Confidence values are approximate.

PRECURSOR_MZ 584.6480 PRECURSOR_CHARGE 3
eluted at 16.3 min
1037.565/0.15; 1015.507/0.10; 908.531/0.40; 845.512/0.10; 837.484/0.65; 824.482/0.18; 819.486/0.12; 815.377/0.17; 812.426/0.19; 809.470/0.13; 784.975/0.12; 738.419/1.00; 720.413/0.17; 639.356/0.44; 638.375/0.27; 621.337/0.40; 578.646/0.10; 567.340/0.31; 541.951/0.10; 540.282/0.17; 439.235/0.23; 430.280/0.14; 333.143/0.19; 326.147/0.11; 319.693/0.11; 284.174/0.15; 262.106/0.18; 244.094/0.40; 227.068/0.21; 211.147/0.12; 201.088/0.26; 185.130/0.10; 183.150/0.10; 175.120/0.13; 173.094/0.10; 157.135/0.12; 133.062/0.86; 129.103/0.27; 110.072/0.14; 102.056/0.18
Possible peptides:
1. KPGEGTGMGLSVAHGVVR: 90%
Formula: C74H126N24O23S
Matched intensity: 30%
Bond coverage: 8 of 17
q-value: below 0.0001
Measured neutral mass: 1750.922 Da
Order not shown by the fragments: P2-G9, G15-V17
Interpreted peaks: 102.056: E immonium | 110.072: H immonium | 175.120: y1 | 244.094: internal GEG | 284.174: y5^2 | 319.693: y6^2 | 430.280: y4 | 541.951: y17^3 | 567.340: y5 | 578.646: parent-H2O^3 | 638.375: y6 | 720.413: y7-NH3 | 812.426: y17^2 | 815.377: b9 | 824.482: y8 | 1015.507: b11
Apparently also in the isolation window: TSHITVVVAEN, 2+, precursor 585.32. Ions: 133.062: y1 | 262.106: y2 | 326.147: b3 | 333.143: y3 | 439.235: b4 | 540.282: b5 | 639.356: b6 | 738.419: b7 | 837.484: b8 | 908.531: b9 | 1037.565: b10

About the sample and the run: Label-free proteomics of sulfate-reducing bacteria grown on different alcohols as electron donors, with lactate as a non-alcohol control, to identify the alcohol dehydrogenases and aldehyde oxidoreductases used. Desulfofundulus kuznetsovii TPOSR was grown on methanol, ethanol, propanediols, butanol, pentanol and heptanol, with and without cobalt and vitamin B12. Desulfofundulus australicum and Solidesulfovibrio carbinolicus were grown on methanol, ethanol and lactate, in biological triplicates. The sample: material: cells; genotype: wild type; treatment: electron donor: ethanol; dose: 20 mM; medium: sulfate basal medium with cobalt and vitamin B12; time: mid-exponential phase. Proteolysis was carried out with trypsin. Spectra were recorded on Orbitrap Exploris 480 using HCD fragmentation.